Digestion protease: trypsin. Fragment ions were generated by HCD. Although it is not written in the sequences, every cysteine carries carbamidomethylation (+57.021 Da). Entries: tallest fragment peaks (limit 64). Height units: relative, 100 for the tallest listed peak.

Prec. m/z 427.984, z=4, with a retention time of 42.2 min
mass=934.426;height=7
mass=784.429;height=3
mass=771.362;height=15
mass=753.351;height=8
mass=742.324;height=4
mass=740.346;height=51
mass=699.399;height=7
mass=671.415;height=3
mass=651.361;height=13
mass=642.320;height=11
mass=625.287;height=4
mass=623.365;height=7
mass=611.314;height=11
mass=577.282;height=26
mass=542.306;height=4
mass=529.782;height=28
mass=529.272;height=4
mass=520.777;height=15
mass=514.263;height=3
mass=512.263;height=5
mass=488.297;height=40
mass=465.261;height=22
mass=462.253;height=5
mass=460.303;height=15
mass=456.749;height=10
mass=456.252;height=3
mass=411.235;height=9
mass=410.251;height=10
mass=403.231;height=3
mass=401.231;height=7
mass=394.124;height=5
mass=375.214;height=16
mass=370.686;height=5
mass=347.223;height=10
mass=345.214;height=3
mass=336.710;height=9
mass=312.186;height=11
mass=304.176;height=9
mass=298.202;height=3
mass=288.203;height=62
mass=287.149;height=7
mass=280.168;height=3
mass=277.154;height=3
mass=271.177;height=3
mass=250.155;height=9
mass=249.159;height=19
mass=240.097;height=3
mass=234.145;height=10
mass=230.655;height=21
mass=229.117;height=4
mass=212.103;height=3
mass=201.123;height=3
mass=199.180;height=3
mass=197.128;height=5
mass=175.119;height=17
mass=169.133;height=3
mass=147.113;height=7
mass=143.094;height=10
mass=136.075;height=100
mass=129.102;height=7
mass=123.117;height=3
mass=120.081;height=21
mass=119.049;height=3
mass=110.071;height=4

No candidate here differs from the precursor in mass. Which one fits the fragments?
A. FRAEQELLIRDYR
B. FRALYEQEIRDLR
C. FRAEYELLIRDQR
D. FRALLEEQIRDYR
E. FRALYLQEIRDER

(B)

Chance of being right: 0.99
Fragment assignments:
120.08	immonium F
136.08	immonium Y
175.12	y1
201.12	DL-CO internal
229.12	DL internal
249.16	LY-CO internal
271.18	y2-NH3
277.15	LY internal
280.17	y4 2+
287.15	b2-NH3
288.20	y2
304.18	b2
336.71	y5 2+
375.21	b3
401.23	y6 2+
403.23	y3
456.25	y7-H2O 2+
456.75	y7-NH3 2+
460.30	a4
465.26	y7 2+
488.30	b4
514.26	EIRD internal
520.78	y8-H2O 2+
529.78	y8 2+
542.31	y4-NH3
611.31	y9 2+
623.37	a5
651.36	b5
784.43	y6-NH3